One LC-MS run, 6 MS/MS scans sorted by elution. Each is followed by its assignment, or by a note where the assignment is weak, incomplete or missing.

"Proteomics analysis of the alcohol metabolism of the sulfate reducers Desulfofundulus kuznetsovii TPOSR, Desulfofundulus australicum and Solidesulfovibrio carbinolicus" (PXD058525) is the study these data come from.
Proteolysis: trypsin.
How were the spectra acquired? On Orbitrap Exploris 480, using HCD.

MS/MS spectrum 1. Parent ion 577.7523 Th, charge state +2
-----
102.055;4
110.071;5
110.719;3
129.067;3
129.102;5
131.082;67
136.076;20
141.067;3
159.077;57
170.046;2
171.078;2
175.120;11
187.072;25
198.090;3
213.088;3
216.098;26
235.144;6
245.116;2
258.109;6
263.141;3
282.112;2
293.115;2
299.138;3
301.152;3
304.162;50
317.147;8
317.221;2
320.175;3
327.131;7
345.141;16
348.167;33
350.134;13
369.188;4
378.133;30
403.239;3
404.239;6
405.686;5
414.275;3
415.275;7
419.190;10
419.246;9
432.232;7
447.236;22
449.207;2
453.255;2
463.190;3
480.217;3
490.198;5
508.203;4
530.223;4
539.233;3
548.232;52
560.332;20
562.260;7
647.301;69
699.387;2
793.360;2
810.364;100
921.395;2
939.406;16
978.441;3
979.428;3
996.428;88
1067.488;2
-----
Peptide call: SAGEYVEDER
Reliability: 99%
Lower-ranked matches: none found
What each peak is: {"y6": 810.364, "y8": 996.428, "y5": 647.301, "a2": 131.082, "b2": 159.077, "y4": 548.232, "y2": 304.162, "b3": 216.098, "int. GE": 187.072, "Y immonium": 136.076, "y7": 939.406, "b4": 345.141, "int. GEY": 350.134, "y1": 175.120, "y3": 419.190, "a4": 317.147, "b4-18": 327.131, "int. YV-28": 235.144, "int. AGE": 258.109, "b5-18": 490.198, "y6^2+": 405.686, "E immonium": 102.055, "y4-18": 530.223, "b5": 508.203, "int. YV": 263.141, "b2-18": 141.067, "int. AG": 129.067, "b3-18": 198.090, "int. GEYV": 449.207, "y7-18": 921.395, "int. EY": 293.115}

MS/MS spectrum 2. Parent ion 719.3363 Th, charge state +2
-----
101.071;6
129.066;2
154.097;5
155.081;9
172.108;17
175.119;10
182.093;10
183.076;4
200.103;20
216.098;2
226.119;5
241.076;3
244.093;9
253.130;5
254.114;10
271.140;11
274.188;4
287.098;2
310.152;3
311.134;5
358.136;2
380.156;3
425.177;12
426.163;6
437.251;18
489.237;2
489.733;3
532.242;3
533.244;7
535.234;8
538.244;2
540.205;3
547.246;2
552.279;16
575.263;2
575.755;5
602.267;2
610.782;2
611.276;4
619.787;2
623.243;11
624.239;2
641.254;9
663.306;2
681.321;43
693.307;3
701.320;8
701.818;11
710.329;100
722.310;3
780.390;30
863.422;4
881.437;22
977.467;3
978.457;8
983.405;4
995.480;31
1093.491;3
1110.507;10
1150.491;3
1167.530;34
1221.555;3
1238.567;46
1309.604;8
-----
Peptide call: QAAGDNTVEDYVR
Reliability: 99%
Lower-ranked matches: none found
What each peak is: {"precursor-18^2+": 710.329, "y11": 1238.567, "y5": 681.321, "y10": 1167.530, "y8": 995.480, "y6": 780.390, "y7": 881.437, "b2": 200.103, "y3": 437.251, "a2": 172.108, "y4": 552.279, "b5-18": 425.177, "b3": 271.140, "y1": 175.119, "y9": 1110.507, "b3-17": 254.114, "b2-18": 182.093, "int. AGD": 244.093, "b7-17": 641.254, "y12": 1309.604, "y8-17": 978.457, "b5-17": 426.163, "a1": 101.071, "b3-18": 253.130, "y10-17^2+": 575.755, "b4-17": 311.134, "b10-18": 983.405, "y2": 274.188, "y7-18": 863.422, "b2-17": 183.076, "y11-17^2+": 611.276, "y8-17^2+": 489.733, "y9-17": 1093.491, "b6-17": 540.205, "b4-18": 310.152, "y8-18": 977.467, "y8-18^2+": 489.237, "int. AGDN": 358.136, "y11^2+": 619.787, "int. GDN": 287.098, "int. NT": 216.098, "y11-18^2+": 610.782, "y10-18^2+": 575.263, "y9-17^2+": 547.246, "int. AG": 129.066, "y5-18": 663.306}

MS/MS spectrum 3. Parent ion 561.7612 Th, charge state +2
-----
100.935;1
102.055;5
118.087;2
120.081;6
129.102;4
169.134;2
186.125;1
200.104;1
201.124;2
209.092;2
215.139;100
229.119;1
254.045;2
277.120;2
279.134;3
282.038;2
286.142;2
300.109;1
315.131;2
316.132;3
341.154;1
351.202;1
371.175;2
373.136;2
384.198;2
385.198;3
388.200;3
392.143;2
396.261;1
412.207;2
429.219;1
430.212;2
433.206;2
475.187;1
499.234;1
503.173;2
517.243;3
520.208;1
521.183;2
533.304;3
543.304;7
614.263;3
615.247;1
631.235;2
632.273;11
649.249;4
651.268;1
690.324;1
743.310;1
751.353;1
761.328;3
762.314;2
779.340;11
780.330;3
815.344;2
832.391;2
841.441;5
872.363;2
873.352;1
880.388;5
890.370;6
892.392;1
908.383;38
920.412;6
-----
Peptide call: KMQEDFEPV
Reliability: 99%
Lower-ranked matches: none found
What each peak is: {"y2": 215.139, "b7": 908.383, "b6": 779.340, "b5": 632.273, "F immonium": 120.081, "b7-18": 890.370, "E immonium": 102.055, "a7": 880.388, "b6-18": 761.328, "b3": 388.200, "b4": 517.243, "b5-18": 614.263, "b6-17": 762.314, "y1": 118.087, "int. EDF": 392.143, "int. FE": 277.120, "b3-17": 371.175, "int. QED": 373.136, "b4-18": 499.234, "int. QEDF": 520.208, "b5-17": 615.247}

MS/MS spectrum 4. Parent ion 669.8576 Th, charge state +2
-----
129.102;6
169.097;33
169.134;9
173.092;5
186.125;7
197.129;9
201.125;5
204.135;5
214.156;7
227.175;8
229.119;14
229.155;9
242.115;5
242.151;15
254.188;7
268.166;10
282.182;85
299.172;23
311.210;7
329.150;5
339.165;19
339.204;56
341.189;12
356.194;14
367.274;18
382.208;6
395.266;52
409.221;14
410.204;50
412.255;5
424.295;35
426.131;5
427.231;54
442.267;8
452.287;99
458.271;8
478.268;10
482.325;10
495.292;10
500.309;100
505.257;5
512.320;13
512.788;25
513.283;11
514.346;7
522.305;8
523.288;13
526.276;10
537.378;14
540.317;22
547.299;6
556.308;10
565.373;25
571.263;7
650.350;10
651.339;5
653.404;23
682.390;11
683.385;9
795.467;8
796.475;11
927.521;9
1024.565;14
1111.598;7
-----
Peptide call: LDSPMIDIIHGK
Reliability: 70%
Lower-ranked matches: none found
What each peak is: {"b2": 229.119, "y6": 682.390, "y7": 795.467, "y2-18": 186.125, "y1-18": 129.102, "y2": 204.135, "a2": 201.125}

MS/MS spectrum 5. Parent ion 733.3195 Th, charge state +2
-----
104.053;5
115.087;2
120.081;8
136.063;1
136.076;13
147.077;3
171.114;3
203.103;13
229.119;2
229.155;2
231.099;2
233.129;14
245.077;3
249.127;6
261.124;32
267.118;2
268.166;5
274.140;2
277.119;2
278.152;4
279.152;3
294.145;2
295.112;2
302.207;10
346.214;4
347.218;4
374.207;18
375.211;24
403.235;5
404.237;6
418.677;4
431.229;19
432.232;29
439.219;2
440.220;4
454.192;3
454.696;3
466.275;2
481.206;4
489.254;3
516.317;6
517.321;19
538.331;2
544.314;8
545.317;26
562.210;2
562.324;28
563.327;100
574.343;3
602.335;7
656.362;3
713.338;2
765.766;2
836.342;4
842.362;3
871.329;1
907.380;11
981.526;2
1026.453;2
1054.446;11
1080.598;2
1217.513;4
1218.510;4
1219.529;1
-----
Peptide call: HDDLPEEAFYMV
Reliability: 70%
Lower-ranked matches: none found
What each peak is: {"Y immonium": 136.076, "b8": 907.380, "b9": 1054.446, "F immonium": 120.081, "y2": 249.127, "M immonium": 104.053, "b7^2+": 418.677, "b10 iso1": 1218.510, "b4": 481.206, "b7": 836.342, "b10": 1217.513, "b8^2+ iso1": 454.696, "b8^2+": 454.192, "a9": 1026.453}

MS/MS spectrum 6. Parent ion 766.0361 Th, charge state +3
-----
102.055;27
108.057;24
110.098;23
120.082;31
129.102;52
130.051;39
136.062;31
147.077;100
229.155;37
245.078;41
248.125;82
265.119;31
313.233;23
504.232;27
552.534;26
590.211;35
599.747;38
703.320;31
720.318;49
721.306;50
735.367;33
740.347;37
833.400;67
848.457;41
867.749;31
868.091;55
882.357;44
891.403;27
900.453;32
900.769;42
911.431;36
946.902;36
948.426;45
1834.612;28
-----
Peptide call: EYADEILGGLEEELDKIMTQ
Reliability: 90%
Lower-ranked matches: none found
What each peak is: {"y1": 147.077, "y2": 248.125, "b6": 721.306, "b9": 948.426, "int. DE": 245.078, "y7": 848.457, "y1-17": 130.051, "b5-18": 590.211, "y6": 735.367, "y16-18^2+": 900.453, "a2": 265.119, "a1": 102.055}